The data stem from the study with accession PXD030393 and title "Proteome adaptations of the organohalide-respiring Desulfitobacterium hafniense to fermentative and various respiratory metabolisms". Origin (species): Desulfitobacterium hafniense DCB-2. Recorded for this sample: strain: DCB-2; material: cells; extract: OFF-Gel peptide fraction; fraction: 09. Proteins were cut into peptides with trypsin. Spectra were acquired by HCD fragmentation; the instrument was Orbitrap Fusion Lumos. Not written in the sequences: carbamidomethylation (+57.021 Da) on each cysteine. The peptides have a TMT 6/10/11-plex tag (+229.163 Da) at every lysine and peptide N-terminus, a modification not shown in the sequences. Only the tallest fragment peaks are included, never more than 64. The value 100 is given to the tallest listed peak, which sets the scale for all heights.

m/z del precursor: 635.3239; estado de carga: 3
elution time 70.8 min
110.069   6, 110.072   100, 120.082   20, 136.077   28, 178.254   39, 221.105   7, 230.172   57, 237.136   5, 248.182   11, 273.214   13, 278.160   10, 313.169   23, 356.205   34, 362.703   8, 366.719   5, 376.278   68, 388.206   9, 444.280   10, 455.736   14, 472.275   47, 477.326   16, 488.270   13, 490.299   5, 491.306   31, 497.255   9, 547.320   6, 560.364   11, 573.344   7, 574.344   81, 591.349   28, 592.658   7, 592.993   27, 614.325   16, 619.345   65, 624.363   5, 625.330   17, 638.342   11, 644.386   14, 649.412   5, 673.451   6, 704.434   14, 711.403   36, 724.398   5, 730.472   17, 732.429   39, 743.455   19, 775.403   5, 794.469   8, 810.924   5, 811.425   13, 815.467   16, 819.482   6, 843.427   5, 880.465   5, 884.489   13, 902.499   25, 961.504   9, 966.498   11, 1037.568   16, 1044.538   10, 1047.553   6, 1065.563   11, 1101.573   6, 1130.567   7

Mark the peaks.
376.278 = y1 +K, 491.306 = y2 +D, 638.342 = y3 +M[Oxidation], 775.403 = y4 +H, 388.206 = y4(2+), 472.275 = b3 +GGQ, 619.345 = b4 +F, 732.429 = b5 +L, 966.498 = b7 +M[Oxidation]S, 574.344 = y3-64, 711.403 = y4-64, 356.205 = y4-64(2+), 961.504 = y6-64, 815.467 = b6-64, 902.499 = b7-64, 1065.563 = b8-64, 444.280 = a3, 591.349 = a4, 704.434 = a5, 110.072 = Imm-H, 120.082 = Imm-F, 136.077 = Imm-Y, 230.172 = whole tag

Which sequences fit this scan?
GGQFLM[Oxidation]SYHM[Oxidation]DK
Posterior probability: 99%

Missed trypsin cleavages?
None.

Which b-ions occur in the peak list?
b3, b4, b5 and b7.

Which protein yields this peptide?
Fumarate reductase/succinate dehydrogenase flavoprotein domain protein (Dhaf_2984, B8FYT4), residues 231 to 242.

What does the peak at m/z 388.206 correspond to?
The peak at m/z 388.206 comes from y4(2+), that is, the last 4 residues (HMDK), charge 2+.